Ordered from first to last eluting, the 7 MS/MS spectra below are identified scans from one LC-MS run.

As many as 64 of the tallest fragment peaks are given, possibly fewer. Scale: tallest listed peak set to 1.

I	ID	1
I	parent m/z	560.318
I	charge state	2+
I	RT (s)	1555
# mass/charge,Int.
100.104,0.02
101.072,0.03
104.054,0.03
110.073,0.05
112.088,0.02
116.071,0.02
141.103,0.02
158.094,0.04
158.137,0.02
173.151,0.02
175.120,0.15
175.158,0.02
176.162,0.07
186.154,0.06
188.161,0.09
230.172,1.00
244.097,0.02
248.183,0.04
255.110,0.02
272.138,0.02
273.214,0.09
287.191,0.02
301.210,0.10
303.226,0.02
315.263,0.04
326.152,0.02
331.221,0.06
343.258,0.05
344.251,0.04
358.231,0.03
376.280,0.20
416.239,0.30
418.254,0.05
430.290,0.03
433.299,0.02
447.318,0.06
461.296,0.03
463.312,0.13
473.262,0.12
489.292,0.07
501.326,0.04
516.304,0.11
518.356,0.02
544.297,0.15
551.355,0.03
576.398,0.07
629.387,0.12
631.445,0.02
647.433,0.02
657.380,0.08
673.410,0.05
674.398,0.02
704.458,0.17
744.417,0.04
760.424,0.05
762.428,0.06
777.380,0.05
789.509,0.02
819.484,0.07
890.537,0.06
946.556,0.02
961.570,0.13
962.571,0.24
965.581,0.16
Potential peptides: {"[+229.1629]-LSAQMANR": "90%"}
Share of listed intensity explained: 33% | Measured neutral mass: 1118.621 Da
Identified fragments: 230.17 whole tag; 175.12 y1; 629.39 b4; 777.38 y7; 343.26 b1; 760.42 b5; 158.09 y1-NH3; 315.26 a1; 501.33 b3; 101.07 imm. Q; 104.05 imm. M; 430.29 b2; 272.14 y2-NH3; 112.09 imm. R-NH3

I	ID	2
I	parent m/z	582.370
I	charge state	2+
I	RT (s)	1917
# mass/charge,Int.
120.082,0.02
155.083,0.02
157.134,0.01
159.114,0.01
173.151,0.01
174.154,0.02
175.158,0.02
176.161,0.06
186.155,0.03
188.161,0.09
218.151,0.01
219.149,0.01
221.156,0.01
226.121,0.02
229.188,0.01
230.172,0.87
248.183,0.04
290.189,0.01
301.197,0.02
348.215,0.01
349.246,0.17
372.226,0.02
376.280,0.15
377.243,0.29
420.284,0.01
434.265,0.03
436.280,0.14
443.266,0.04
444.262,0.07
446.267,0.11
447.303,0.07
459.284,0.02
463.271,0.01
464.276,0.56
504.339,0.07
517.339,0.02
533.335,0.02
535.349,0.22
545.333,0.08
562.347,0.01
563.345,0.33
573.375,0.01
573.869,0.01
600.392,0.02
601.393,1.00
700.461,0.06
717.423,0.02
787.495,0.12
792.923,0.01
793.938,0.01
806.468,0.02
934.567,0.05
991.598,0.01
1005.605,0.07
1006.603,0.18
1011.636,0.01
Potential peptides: {"[+229.1629]-FSVPGAK[+229.1629]": "99%"}
Share of listed intensity explained: 79% | Measured neutral mass: 1162.725 Da
Identified fragments: 601.39 y4; 230.17 whole tag; 464.28 b2; 563.35 b3; 377.24 b1; 535.35 a3; 349.25 a1; 376.28 y1; 436.28 a2; 787.50 y6; 446.27 b2-H2O; 545.33 b3-H2O; 504.34 y3; 700.46 y5; 120.08 imm. F; 155.08 int PG; 226.12 int PGA; 717.42 b5; 301.20 y4++

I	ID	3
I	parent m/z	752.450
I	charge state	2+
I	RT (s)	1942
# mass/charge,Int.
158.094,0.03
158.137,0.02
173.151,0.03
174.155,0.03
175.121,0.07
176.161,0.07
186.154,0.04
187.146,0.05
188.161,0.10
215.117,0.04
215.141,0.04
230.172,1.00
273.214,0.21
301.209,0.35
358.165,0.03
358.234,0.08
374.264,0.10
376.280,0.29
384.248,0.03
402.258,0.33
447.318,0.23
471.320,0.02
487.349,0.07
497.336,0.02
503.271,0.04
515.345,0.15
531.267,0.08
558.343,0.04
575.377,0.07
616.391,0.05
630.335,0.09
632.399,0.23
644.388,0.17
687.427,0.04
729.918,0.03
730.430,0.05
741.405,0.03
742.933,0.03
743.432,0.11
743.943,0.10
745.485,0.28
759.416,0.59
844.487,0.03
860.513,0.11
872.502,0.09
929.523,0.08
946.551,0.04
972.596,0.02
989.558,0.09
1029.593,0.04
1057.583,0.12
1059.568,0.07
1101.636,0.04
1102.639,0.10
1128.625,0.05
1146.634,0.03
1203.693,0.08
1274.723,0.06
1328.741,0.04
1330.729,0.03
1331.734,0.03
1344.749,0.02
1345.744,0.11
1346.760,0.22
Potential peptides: {"[+229.1629]-ATLEDLGQAK[+229.1629]": "99%"}
Share of listed intensity explained: 74% | Measured neutral mass: 1502.885 Da
Identified fragments: 230.17 whole tag; 759.42 b5; 301.21 b1; 402.26 b2; 376.28 y1; 745.49 y5; 632.40 y4; 447.32 y2; 273.21 a1; 644.39 b4; 515.35 b3; 1057.58 b8; 860.51 y6; 1102.64 y8; 374.26 a2; 743.94 parent-NH3++; 989.56 y7; 872.50 b6; 1203.69 y9; 929.52 b7; 575.38 y3; 487.35 a3; 1128.63 b9; 187.15 int TL-CO; 616.39 a4; 215.14 int TL; 1029.59 a8; 384.25 b2-H2O; 741.41 b5-H2O; 358.17 int LED; 497.34 b3-H2O

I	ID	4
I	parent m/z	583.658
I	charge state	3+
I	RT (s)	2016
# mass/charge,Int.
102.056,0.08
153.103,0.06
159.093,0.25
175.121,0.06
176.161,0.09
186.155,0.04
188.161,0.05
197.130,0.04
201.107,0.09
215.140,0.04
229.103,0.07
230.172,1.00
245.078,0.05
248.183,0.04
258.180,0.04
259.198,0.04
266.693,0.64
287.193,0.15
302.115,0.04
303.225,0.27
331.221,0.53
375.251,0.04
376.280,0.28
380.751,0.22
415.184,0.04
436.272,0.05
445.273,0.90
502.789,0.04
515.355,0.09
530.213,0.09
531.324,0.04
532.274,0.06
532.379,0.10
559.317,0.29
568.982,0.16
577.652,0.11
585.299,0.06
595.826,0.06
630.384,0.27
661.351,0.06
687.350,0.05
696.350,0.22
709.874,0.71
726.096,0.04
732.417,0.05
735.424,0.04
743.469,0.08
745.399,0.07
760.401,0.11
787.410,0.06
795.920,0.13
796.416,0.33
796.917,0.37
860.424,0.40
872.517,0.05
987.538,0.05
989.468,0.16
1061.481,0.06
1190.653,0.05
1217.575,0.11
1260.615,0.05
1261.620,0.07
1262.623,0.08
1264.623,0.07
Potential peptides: {"[+229.1629]-TPMWDEIDRK[+229.1629]": "99%"}
Share of listed intensity explained: 74% | Measured neutral mass: 1747.952 Da
Identified fragments: 230.17 whole tag; 445.27 y5++; 709.87 y9++; 266.69 y2++; 331.22 b1; 860.42 b5; 559.32 b3; 376.28 y1; 303.23 a1; 630.38 y3-NH3; 159.09 imm. W; 380.75 y4++; 989.47 b6; 1217.58 b8; 577.65 parent-H2O+++; 532.38 y2; 201.11 int PM-CO; 530.21 int PMWD; 515.36 y2-NH3; 743.47 y4-NH3; 102.06 imm. E; 229.10 int PM; 745.40 b4; 595.83 y7++; 661.35 y8++; 436.27 y5-H2O++; 1190.65 y7; 987.54 y6-NH3; 872.52 y5-NH3; 687.35 b9++; 245.08 int DE; 258.18 y2-NH3++; 302.12 int WD; 502.79 y6++; 531.32 a3; 415.18 int PMW

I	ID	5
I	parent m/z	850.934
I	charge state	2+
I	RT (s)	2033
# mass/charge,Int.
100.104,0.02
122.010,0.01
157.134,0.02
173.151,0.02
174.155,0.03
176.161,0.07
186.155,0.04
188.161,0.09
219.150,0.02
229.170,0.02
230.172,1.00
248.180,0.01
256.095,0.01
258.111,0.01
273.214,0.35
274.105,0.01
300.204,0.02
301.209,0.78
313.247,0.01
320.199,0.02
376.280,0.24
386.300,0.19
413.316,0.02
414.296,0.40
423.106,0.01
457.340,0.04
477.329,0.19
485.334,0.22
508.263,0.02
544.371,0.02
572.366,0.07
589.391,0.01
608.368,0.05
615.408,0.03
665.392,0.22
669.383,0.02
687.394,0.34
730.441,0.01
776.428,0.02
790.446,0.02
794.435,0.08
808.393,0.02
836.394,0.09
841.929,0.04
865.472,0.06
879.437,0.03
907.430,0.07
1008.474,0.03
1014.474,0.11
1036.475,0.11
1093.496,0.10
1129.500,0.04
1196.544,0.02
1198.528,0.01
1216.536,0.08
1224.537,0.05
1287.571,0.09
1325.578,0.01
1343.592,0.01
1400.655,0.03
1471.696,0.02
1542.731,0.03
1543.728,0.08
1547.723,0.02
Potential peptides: {"[+229.1629]-AIASDC[+45.9877]AEGMTK[+229.1629]": "90%"}
Measured neutral mass: 1699.853 Da
Identified fragments: 230.17 whole tag; 301.21 b1; 414.30 b2; 273.21 a1; 687.39 b5; 376.28 y1; 665.39 y4; 485.33 b3; 477.33 y2; 386.30 a2; 1014.47 y7; 1036.48 b8; 1093.50 b9; 836.39 b6; 1287.57 y10; 794.44 y5; 1216.54 y9; 572.37 b4; 907.43 b7; 865.47 y6; 608.37 y3; 1224.54 b10; 1129.50 y8; 457.34 a3; 841.93 parent-H2O++; 879.44 a7; 1400.66 y11; 1008.47 a8; 544.37 a4; 1196.54 a10; 808.39 a6; 776.43 y5-H2O; 669.38 b5-H2O; 423.11 int ASDC[+45.9877]; 256.10 int ASD-H2O; 1325.58 b11; 274.11 int ASD; 1198.53 y9-H2O; 258.11 int AEG

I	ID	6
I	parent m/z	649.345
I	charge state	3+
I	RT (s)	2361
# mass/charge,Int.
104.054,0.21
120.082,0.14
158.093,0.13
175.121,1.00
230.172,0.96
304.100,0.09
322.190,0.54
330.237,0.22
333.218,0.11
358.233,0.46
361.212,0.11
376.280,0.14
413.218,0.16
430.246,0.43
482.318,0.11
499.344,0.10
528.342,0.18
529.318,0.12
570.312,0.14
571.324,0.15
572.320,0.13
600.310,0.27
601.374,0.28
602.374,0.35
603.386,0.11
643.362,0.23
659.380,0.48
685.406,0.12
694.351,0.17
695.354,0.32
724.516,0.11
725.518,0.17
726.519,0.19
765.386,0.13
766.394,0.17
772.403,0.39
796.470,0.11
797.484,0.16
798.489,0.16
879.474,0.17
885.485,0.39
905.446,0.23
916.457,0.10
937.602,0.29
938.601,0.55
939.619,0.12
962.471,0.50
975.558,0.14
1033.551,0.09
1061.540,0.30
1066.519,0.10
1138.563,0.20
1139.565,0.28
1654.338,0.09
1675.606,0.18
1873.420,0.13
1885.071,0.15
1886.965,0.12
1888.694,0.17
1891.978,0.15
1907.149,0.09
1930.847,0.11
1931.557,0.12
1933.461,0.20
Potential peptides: {"[+229.1629]-AGLGMMDGVLENVPSAR": "99%"}
Share of listed intensity explained: 47% | Measured neutral mass: 1945.013 Da
Identified fragments: 175.12 y1; 230.17 whole tag; 962.47 b8; 659.38 b5; 358.23 b2; 430.25 y4; 772.40 y7; 885.49 y8; 1061.54 b9; 1139.57 y11-NH3; 643.36 y6; 905.45 b7; 330.24 a2; 104.05 imm. M; 528.34 b4; 413.22 y4-NH3; 158.09 y1-NH3; 529.32 y5; 1033.55 a9; 304.10 int MDG

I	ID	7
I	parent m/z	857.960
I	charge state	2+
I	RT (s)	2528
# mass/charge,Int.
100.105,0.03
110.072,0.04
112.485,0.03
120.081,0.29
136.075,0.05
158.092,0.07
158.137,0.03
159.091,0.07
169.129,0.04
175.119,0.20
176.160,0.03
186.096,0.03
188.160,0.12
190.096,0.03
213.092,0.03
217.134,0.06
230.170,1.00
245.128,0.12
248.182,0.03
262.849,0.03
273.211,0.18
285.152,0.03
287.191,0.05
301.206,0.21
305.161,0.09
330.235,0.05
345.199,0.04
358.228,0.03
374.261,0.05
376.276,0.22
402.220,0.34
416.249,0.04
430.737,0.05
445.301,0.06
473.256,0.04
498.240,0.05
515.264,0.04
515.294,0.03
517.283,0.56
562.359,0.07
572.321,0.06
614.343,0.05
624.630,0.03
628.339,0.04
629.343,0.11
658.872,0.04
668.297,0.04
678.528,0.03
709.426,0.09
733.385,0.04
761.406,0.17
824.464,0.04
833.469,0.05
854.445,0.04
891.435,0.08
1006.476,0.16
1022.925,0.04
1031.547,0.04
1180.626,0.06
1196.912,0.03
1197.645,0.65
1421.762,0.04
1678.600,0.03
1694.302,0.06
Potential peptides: {"[+229.1629]-GDLNFDDFWK[+229.1629]": "99%"}
Share of listed intensity explained: 39% | Measured neutral mass: 1713.905 Da
Identified fragments: 230.17 whole tag; 402.22 b2; 120.08 imm. F; 376.28 y1; 1006.48 b7; 629.34 b4; 709.43 y3; 891.44 b6; 562.36 y2; 159.09 imm. W; 287.19 b1; 824.46 y4; 515.29 b3

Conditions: A single TMT-labelled proteomics run of an Erwinia sample, apparently testing acquisition settings (Top10 HCD, isolation width 2, stepped collision energy 45, 60 min gradient). enzyme=trypsin. The experiment used HCD for fragmentation.